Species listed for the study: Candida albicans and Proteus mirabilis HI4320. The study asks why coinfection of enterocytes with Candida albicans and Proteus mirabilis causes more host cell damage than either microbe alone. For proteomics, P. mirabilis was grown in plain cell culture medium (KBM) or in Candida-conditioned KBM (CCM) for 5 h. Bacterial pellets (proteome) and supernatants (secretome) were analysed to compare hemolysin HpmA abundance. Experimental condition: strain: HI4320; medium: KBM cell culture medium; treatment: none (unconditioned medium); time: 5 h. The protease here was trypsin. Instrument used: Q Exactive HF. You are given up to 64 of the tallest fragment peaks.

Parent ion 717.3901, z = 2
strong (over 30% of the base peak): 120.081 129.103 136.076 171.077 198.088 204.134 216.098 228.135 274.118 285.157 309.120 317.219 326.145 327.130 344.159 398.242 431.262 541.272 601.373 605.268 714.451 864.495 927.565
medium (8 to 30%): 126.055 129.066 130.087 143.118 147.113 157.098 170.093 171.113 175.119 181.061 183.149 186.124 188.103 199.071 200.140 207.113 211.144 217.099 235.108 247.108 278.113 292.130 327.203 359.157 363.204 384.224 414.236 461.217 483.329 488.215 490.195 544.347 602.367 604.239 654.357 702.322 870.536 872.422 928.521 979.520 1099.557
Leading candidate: QSQYGGVLGINIGK (prob. 0.99)
Chemical formula: C63H104N18O20 | Explained intensity: 59% | Bond coverage: 11 of 13 | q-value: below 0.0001 | Protein match: Dihydroorotate dehydrogenase (quinone) (pyrD, B4EVC3) | Protein's organism: Proteus mirabilis | Observed mass: 1432.766 Da | Order not fixed by the main ion series: Q1-S2, G6-V7
Assigned peaks: 204.134 is y2 | 431.262 is y4 | 327.130 is b3-NH3 | 129.103 is y1-H2O | 601.373 is y6 | 216.098 is b2 | 714.451 is y7 | 285.157 is internal GIN | 317.219 is y3 | 927.565 is y10 | 326.145 is b3-H2O | 198.088 is b2-H2O | 398.242 is internal LGIN | 136.076 is immonium Y | 344.159 is b3 | 228.135 is internal IN | 147.113 is y1 | 292.130 is internal QY | 130.087 is y1-NH3 | 143.118 is internal LG-CO | 200.140 is internal IN-CO | 544.347 is y5 | 872.422 is b9-H2O | 604.239 is b6-NH3 | 199.071 is b2-NH3 | 186.124 is y2-H2O | 870.536 is y9 | 414.236 is y4-NH3 | 1099.557 is b11-H2O | 702.322 is b7-H2O | 188.103 is a2 | 327.203 is internal GGVL | 490.195 is b4-NH3 | 157.098 is internal GV | 171.113 is internal LG | 278.113 is internal YGG